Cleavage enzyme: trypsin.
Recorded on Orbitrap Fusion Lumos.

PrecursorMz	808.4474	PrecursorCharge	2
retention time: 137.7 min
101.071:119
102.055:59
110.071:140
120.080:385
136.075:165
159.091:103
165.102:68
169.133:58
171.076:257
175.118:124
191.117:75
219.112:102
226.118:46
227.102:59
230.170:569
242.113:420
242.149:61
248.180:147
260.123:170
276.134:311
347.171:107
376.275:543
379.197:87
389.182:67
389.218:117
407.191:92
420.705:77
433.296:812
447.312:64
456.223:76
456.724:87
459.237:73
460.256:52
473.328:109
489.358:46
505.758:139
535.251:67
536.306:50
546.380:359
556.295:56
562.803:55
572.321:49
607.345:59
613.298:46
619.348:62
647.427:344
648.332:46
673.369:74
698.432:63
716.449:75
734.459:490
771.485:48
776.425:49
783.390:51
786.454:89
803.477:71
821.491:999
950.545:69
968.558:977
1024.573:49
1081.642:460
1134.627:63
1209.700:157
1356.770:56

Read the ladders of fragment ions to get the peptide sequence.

Precursor m/z 808.4474 at 2+ works out to 1614.880 Da neutral mass.

For the y series, read from the C-terminus and start from water plus a proton (19.018):
y1 376.275: +357.257 = K(+229.16)
y2 433.296: +57.021 = G
y3 546.380: +113.084 = L/I
y4 647.427: +101.047 = T
y5 734.459: +87.032 = S
y6 821.491: +87.032 = S
y7 968.558: +147.067 = F
y8 1081.642: +113.084 = L/I
y9 1209.700: +128.058 = Q
y10 1356.770: +147.070 = F
MH+ exceeds the last y ion by 259.12, corresponding to a gap, perhaps C(+57.02) + V, or M + Q

b series from the N-terminal end, starting value H+ (1.007):
b 260.123: +259.116 = a gap, perhaps C(+57.02) + V, or M + Q
b 407.191: +147.068 = F
b 535.251: +128.060 = Q
b 648.332: +113.081 = L/I

Result: [259.116]FQLFSSTLGK[TMT6plex], incomplete where a mass is shown. L stands for leucine or isoleucine, which have the same mass.

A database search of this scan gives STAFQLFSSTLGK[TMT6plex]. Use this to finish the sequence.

STA accounts for the 259.116 gap (calc. 259.117).
Calculated mass 1614.882 Da; observed 1614.880 Da.

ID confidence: 99%
Annotated peaks: Imm-Q = 101.071 | Imm-F = 120.080 | b2-H2O = 171.076 | internal AF-CO = 191.117 | internal AF = 219.112 | tag ion = 230.170 | b3-H2O = 242.113 | internal QL = 242.149 | b3 = 260.123 | internal FQ = 276.134 | internal AFQ = 347.171 | y1 = 376.275 | a4 = 379.197 | b4-H2O = 389.182 | internal FQL = 389.218 | b4 = 407.191 | y2 = 433.296 | internal AFQL = 460.256 | b5 = 535.251 | y3 = 546.380 | y4 = 647.427 | b6 = 648.332 | y5-H2O = 716.449 | y5 = 734.459 | y6-H2O = 803.477 | y6 = 821.491 | y7-H2O = 950.545 | y7 = 968.558 | y8 = 1081.642 | y9 = 1209.700 | y10 = 1356.770